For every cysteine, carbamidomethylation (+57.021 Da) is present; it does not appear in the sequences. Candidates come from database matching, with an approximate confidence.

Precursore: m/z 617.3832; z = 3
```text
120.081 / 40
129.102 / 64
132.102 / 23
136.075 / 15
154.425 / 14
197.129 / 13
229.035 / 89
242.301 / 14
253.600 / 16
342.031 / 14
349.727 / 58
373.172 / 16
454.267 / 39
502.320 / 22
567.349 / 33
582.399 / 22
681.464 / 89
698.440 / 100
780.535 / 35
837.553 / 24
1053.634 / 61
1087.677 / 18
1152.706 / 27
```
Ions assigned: 132.102 = y1; 197.129 = int. VP; 349.727 = y6^2+; 373.172 = int. VGTD; 454.267 = int. PVKE; 502.320 = y4; 567.349 = int. PVKEL; 582.399 = b6; 681.464 = b7; 698.440 = y6; 780.535 = b8; 837.553 = b9; 1053.634 = b11; 1152.706 = b12
Best match: KGILLGVVGTDVPVKELL (prob. 0.90)
PTMs: none; Monoisotopic mass: 1849.1288 Da; Cleavages seen: 8 of 17; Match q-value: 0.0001; Protein match: Voltage-dependent calcium channel subunit alpha-2/delta-3 (CACNA2D3, Q8IZS8); Organism: Homo sapiens; Observed mass: 1849.128 Da

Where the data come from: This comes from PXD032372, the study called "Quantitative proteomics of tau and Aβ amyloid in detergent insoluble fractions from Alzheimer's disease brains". Sample organism: Homo sapiens. Sample details: material: frontal cortex; clinical group: Alzheimer's disease. Peptides were generated by digestion with Lys-N. Instrument: Orbitrap Eclipse (fragmentation by HCD).